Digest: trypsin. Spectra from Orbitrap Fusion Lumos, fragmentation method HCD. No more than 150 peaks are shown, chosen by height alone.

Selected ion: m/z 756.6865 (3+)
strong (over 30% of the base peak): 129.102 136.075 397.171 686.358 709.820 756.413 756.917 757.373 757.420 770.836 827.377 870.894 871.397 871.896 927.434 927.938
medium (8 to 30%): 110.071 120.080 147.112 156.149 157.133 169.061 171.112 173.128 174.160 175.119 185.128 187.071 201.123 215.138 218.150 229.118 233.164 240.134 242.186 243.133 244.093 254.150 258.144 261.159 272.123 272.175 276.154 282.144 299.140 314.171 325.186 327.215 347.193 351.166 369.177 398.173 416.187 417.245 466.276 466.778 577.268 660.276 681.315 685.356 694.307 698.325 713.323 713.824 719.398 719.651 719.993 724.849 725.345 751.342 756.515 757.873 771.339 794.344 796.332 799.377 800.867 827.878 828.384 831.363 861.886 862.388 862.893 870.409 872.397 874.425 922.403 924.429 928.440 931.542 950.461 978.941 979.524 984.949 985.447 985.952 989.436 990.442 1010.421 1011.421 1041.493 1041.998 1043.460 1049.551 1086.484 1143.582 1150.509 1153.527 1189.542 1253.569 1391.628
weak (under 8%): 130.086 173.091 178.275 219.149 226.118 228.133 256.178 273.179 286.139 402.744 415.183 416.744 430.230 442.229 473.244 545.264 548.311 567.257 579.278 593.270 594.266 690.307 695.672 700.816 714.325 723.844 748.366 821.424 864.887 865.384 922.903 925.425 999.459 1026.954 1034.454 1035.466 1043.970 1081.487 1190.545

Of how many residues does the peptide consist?
Length: 19 residues.

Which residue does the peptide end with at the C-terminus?
K, that is, lysine.

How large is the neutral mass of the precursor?
By the relation M = (m/z − 1.00728) × 3, M is 2267.038 Da.

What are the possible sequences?
EGLDLSLDEDEKKN(+0.98)FEEEK (0.98)

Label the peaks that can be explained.
147.11 (y1), 276.15 (y2), 681.32 (y5), 796.33 (y6), 924.43 (y7), 713.32 (y11^2), 770.84 (y12^2), 827.38 (y13^2), 870.89 (y14^2), 927.43 (y15^2), 984.95 (y16^2), 1041.49 (y17^2), 187.07 (b2), 415.18 (b4), 129.10 (y1-H2O), 130.09 (y1-NH3), 258.14 (y2-H2O), 861.89 (y14-H2O^2), 169.06 (b2-H2O), 282.14 (b3-H2O), 397.17 (b4-H2O), 286.14 (int. GLD), 120.08 (immonium F), 398.17 (b4-H2O M+1), 713.82 (y11^2 M+1), 714.33 (y11^2 M+2), 771.34 (y12^2 M+1), 827.88 (y13^2 M+1), 828.38 (y13^2 M+2), 862.39 (y14-H2O^2 M+1), 862.89 (y14-H2O^2 M+2), 871.40 (y14^2 M+1), 871.90 (y14^2 M+2), 872.40 (y14^2 M+3), 925.43 (y7 M+1), 927.94 (y15^2 M+1), 928.44 (y15^2 M+2), 985.45 (y16^2 M+1), 985.95 (y16^2 M+2), 1042.00 (y17^2 M+1)

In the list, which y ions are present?
y1, y2, y5, y6, y7, y11, y12, y13, y14, y15, y16 and y17.

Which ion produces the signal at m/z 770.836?
m/z 770.836 is identified as y12^2, representing the last 12 residues (DEDEKKNFEEEK), charge 2+.

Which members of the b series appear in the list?
b2 and b4.

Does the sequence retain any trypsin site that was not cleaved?
2 missed: after K12 and K13.